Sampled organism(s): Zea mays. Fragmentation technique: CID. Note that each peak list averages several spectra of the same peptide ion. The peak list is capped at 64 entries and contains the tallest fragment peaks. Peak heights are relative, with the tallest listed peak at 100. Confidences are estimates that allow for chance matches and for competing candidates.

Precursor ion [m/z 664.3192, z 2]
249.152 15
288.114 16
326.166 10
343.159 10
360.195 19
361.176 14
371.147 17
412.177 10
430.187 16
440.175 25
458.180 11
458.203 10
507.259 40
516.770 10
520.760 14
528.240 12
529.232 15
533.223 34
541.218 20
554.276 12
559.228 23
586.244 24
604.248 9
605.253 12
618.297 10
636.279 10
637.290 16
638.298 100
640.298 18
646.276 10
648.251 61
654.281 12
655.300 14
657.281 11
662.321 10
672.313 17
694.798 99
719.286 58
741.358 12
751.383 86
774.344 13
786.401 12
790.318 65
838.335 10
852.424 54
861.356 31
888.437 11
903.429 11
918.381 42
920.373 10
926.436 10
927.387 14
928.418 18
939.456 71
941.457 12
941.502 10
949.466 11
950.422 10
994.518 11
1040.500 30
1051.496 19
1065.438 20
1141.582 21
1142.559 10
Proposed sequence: GETTSTIMFGQR
Confidence in the match: high
Calculated monoisotopic mass: 1326.6238 Da; Share of listed intensity explained: 36%; Bonds covered: 7 of 11; Order not shown by the fragments: G1-T3, G10-R12
Peaks accounted for: 360.20 -> y3 | 507.26 -> y4 | 638.30 -> y5 | 751.38 -> y6 | 852.42 -> y7 | 939.46 -> y8 | 1040.50 -> y9 | 520.76 -> y9++ | 288.11 -> b3 | 343.16 -> y3-NH3 | 371.15 -> b4-H2O | 458.18 -> b5-H2O | 559.23 -> b6-H2O | 672.31 -> b7-H2O | 950.42 -> b9-H2O | 655.30 -> p-H2O++